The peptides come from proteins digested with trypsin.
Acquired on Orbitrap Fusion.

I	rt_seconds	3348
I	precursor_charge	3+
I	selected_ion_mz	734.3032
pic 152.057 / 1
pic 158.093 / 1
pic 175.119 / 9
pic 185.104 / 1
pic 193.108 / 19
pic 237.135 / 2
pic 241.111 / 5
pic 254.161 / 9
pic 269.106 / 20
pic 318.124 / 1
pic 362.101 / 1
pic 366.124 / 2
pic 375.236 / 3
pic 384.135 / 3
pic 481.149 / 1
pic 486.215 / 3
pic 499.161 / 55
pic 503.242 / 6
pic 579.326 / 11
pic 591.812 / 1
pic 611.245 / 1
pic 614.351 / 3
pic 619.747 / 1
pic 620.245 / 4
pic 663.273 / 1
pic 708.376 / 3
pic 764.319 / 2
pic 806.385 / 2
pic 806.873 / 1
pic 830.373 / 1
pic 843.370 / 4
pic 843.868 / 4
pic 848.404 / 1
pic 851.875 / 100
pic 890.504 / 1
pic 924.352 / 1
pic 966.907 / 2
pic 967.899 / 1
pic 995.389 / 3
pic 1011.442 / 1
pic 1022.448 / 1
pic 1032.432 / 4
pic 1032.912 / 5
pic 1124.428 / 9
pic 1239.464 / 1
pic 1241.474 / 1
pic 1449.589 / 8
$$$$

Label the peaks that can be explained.
851.875 -> y14++ | 499.161 -> b4+ | 269.106 -> b2+ | 579.326 -> int PRPLD | 254.161 -> int PR | 1124.428 -> y9+ | 175.119 -> y1+ | 1449.589 -> y12+ | 503.242 -> y4+ | 241.111 -> a2+ | 843.868 -> y14-NH3++ isotope | 843.370 -> y14-NH3++ | 1032.432 -> y17++ | 384.135 -> b3+ | 486.215 -> y4-NH3+ | 995.389 -> y8+ | 764.319 -> y6+ | 366.124 -> b3-H2O+ | 966.907 -> y16++ | 663.273 -> y5+ | 924.352 -> y7+ | 158.093 -> y1-NH3+ | 362.101 -> int MDD | 318.124 -> y2-NH3+ | 1239.464 -> y10+ | 481.149 -> b4-H2O+

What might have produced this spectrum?
HMDDPRPLDEAC(cam)TC(cam)PAC(cam)R 99%

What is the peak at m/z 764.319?
The m/z 764.319 peak is y6+, meaning the last 6 residues (TCPACR), charge 1+.